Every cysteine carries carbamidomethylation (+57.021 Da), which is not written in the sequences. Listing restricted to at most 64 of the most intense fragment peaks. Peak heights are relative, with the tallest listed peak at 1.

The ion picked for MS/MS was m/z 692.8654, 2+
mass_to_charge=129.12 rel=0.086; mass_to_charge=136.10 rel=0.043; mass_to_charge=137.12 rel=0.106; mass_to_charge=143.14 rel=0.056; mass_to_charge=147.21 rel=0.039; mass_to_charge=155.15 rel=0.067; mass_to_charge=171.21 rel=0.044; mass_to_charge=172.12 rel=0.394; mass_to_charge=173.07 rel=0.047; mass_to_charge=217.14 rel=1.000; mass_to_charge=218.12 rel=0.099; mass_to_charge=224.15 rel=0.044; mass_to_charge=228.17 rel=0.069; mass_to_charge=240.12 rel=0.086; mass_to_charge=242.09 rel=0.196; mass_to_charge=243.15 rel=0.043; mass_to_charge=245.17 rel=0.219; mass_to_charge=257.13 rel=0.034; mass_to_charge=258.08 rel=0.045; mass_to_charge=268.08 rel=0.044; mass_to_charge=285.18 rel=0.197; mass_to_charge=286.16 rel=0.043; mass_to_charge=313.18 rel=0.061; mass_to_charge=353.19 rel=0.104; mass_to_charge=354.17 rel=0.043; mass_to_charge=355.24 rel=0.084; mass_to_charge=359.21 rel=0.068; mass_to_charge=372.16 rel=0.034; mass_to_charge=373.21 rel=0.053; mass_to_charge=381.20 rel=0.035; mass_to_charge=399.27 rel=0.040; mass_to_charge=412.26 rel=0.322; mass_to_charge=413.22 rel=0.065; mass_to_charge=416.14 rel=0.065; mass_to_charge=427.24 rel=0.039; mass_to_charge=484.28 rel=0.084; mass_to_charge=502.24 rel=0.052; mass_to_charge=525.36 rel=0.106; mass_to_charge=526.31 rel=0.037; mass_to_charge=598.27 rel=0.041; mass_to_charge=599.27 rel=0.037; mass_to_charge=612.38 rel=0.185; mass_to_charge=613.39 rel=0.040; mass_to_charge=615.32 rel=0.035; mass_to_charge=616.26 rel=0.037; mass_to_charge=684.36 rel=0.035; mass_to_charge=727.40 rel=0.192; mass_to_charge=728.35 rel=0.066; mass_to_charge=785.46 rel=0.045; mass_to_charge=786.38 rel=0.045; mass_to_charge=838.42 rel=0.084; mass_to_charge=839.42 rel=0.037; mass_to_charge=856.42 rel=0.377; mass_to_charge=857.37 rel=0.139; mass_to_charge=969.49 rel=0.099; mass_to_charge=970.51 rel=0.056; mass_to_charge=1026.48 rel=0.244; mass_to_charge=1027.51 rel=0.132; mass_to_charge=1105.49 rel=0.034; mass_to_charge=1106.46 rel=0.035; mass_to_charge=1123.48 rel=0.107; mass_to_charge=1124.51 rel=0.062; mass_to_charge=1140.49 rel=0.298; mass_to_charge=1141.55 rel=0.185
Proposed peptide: MLNGLEDSIGLSK(+8)
Est. probability: 0.99
Formula: C52[13C]6H101N13[15N]2O21S
Monoisotopic mass: 1383.7159 Da
Share of listed intensity explained: 67%
Neutral mass: 1383.716 Da
Order not shown by the fragments: M1-L2
Annotated peaks: y_1 155.15, y_2 242.09, y_3 355.24, y_4 412.26, y_5 525.36, y_6 612.38, y_7 727.40, y_8 856.42, y_9 969.49, y_10 1026.48, y_11 1140.49, b_2 245.17, b_3 359.21, b_4 416.14, y_1-H2O 137.12, y_2-H2O 224.15, y_8-H2O 838.42, y_11-NH3 1123.48, b_4-NH3 399.27, a_2 217.14, y_4 isotope 413.22, y_5 isotope 526.31, y_6 isotope 613.39, y_7 isotope 728.35, y_8 isotope 857.37, y_9 isotope 970.51, y_10 isotope 1027.51, y_11-NH3 isotope 1124.51, y_11 isotope 1141.55

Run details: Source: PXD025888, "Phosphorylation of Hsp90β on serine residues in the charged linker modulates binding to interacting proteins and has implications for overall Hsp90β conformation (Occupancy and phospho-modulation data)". Source organism: Homo sapiens. Acquisition was done on Orbitrap Fusion. MS2 resolution: low (0.5 m/z tolerance).